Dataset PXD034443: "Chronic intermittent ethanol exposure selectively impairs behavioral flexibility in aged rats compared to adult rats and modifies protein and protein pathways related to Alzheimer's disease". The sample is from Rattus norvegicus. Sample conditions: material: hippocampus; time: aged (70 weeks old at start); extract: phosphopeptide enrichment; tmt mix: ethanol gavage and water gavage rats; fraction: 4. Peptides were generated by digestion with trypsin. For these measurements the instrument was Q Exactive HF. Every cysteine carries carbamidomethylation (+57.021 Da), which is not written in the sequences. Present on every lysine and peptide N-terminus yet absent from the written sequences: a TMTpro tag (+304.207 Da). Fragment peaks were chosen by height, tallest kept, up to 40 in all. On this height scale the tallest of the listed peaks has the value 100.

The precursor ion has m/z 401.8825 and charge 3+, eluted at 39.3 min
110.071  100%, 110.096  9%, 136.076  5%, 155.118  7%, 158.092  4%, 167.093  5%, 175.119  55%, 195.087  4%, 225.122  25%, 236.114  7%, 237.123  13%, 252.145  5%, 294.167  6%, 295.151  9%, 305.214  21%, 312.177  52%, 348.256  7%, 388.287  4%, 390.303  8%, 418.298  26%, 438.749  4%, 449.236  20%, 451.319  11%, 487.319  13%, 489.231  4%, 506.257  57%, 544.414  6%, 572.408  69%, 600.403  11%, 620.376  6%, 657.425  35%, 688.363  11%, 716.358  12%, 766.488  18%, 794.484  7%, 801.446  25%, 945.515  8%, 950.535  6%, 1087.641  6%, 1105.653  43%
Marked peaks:
| m/z | ion |
|---|---|
| 175.119 | y1 +R |
| 312.177 | y2 +H |
| 449.236 | y3 +H |
| 225.122 | y3 2+ |
| 506.257 | y4 +G |
| 418.298 | b1 +L |
| 158.092 | y1-NH3 |
| 294.167 | y2-H2O |
| 295.151 | y2-NH3 |
| 489.231 | y4-NH3 |
| 688.363 | y6-H3PO4 |
| 487.319 | b2-H3PO4 |
| 600.403 | b3-H3PO4 |
| 657.425 | b4-H3PO4 |
| 794.484 | b5-H3PO4 |
| 390.303 | a1 |
| 167.093 | internal GH-CO |
| 195.087 | internal GH |
| 110.071 | imm(H) |
| 305.214 | cleaved tag |
Putative peptide: LS(ph)LGHHR - firm, 99%
Mods: phosphorylation on S2; Molecular formula: C43[13C]7H84N15[15N]2O15P; Mass error: +0.9 ppm; Explained intensity: 64%; Bonds covered: 5 of 6; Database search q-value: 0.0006; Source protein: von Willebrand factor A domain containing 5B2 (Vwa5b2, D4A7U5); Residues: 1035-1041; Neutral mass: 1202.626 Da